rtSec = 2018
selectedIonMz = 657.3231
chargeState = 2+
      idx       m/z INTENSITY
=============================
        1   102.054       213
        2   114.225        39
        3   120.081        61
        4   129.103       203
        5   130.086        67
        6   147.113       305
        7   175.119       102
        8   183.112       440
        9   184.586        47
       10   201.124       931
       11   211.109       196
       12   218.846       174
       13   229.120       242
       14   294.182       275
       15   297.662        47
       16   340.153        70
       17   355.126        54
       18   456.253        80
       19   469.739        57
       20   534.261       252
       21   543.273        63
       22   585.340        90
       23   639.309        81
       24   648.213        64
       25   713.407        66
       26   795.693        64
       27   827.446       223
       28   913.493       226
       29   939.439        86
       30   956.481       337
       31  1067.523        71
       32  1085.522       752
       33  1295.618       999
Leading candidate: EVEENQKYFK - 0.99
Modifications: none
Formula: C59H88N14O20
Calculated mass: 1312.6299 Da
Mass error: +1.3 ppm
Intensity explained: 65%
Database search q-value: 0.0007
Protein's organism: Homo sapiens
Neutral mass: 1312.632 Da
Order taken from the database: E1-V2, K7-Y8
Peak annotations: 147.11 is y1 | 294.18 is y2 | 585.34 is y4 | 713.41 is y5 | 827.45 is y6 | 956.48 is y7 | 1085.52 is y8 | 543.27 is y8^2 | 229.12 is b2 | 129.10 is y1-H2O | 130.09 is y1-NH3 | 939.44 is y7-NH3 | 469.74 is y7-H2O^2 | 1067.52 is y8-H2O | 534.26 is y8-H2O^2 | 211.11 is b2-H2O | 340.15 is b3-H2O | 102.05 is a1 | 201.12 is a2 | 120.08 is immonium F

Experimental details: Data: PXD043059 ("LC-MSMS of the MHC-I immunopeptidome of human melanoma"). Source organism: Homo sapiens. Recorded for this sample: extract: MHC class I immunoprecipitated peptides. These are peptides measured without any protease digest. Instrument: orbitrap.